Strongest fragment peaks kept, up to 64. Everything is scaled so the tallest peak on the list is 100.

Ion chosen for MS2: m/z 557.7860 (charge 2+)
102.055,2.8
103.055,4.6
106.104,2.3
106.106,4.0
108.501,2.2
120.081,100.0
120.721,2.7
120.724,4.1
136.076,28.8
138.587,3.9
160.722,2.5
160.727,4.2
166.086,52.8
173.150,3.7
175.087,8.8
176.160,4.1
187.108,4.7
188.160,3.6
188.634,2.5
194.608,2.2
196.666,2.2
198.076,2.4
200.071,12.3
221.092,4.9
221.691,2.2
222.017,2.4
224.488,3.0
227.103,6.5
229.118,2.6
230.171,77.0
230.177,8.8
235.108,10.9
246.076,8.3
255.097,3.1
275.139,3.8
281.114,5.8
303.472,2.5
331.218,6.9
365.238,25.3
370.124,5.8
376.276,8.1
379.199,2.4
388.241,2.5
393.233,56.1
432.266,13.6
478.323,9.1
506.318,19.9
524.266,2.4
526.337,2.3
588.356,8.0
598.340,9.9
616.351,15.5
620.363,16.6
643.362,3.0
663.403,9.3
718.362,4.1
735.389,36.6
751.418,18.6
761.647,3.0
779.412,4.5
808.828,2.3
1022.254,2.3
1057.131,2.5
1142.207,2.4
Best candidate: [TMT6plex]-YLNDVDF
Reliability: very high
PTMs: a TMT 6/10/11-plex tag on the N-terminus
Share of listed intensity explained: 62%
Bonds covered: 6 of 6
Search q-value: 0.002
Organism: Drosophila melanogaster
Observed mass: 1113.557 Da
Order not fixed by the main ion series: none
Fragment ions: y(1) = 166.09 | y(2) = 281.11 | b(1) = 393.23 | b(2) = 506.32 | b(3) = 620.36 | b(4) = 735.39 | b(4)-NH3 = 718.36 | a(1) = 365.24 | a(2) = 478.32 | imm(F) = 120.08 | imm(Y) = 136.08 | cleaved tag = 230.17

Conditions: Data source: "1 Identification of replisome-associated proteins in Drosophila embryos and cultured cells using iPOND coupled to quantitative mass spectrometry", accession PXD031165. The origin of the sample is Drosophila melanogaster. EdU pulse (about 10 min) or thymidine chase (30 min), formaldehyde fixation, click biotinylation, streptavidin capture; trypsin digestion, TMT10plex labelling, MudPIT LC-MS/MS on Exploris 480 (embryos) or Q Exactive HF (S2 cells), Proteome Discoverer search results. Sample details: material: whole embryos; time: 3-5 h after egg laying (post-MZT); extract: iPOND streptavidin pull-down of EdU-labelled nascent chromatin; multiplexed conditions: EdU pulse and thymidine chase replicates. The digest was prepared with trypsin. Fragmentation by HCD.